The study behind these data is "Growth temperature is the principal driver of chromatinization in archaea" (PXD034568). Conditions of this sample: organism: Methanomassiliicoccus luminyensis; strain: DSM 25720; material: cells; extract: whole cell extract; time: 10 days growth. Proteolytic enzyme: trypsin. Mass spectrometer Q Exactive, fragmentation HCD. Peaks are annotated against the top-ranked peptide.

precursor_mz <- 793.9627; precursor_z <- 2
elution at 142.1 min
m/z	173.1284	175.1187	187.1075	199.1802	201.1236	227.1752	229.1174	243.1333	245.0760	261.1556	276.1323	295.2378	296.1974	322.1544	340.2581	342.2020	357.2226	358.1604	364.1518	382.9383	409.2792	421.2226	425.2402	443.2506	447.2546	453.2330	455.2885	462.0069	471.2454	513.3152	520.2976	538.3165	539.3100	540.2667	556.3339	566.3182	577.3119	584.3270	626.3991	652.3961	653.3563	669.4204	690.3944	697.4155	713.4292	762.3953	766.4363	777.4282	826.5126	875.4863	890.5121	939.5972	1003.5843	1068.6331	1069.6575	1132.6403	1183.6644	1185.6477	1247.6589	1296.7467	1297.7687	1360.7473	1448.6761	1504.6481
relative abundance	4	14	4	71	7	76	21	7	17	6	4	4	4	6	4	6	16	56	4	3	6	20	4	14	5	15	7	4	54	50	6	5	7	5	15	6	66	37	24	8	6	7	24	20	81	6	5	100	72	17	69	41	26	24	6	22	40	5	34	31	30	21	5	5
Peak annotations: 175.1187 y1 +R, 322.1544 y2 +M[+15.9949], 421.2226 y3 +V, 577.3119 y5 +GV, 690.3944 y6 +L, 777.4282 y7 +S, 890.5121 y8 +L, 1132.6403 y10 +EL, 1247.6589 y11 +D, 1360.7473 y12 +L, 227.1752 b2 +LL, 340.2581 b3 +L, 455.2885 b4 +D, 584.3270 b5 +E, 697.4155 b6 +L, 357.2226 y3-CH4SO, 513.3152 y5-CH4SO, 626.3991 y6-CH4SO, 713.4292 y7-CH4SO, 826.5126 y8-CH4SO, 939.5972 y9-CH4SO, 1068.6331 y10-CH4SO, 1183.6644 y11-CH4SO, 1296.7467 y12-CH4SO, 566.3182 b5-H2O, 199.1802 a2, 556.3339 a5, 669.4204 a6, 173.1284 internal LS-CO, 201.1236 internal LS, 229.1174 internal LD, 243.1333 internal EL, 245.0760 internal DE, 342.2020 internal LLD, 358.1604 internal LDE, 443.2506 internal ELLS, 471.2454 internal LLDE
Possible identities: {"LLLDELLSLGVVM[+15.9949]R": 0.99}
Molecular formula: C71H127N17O21S
Theoretical neutral mass: 1585.9113 Da
Error: -0.3 ppm
Share of listed intensity explained: 85%
Bonds covered: 11 of 13
Measured neutral mass: 1585.911 Da
Order not shown by the fragments: G10-V11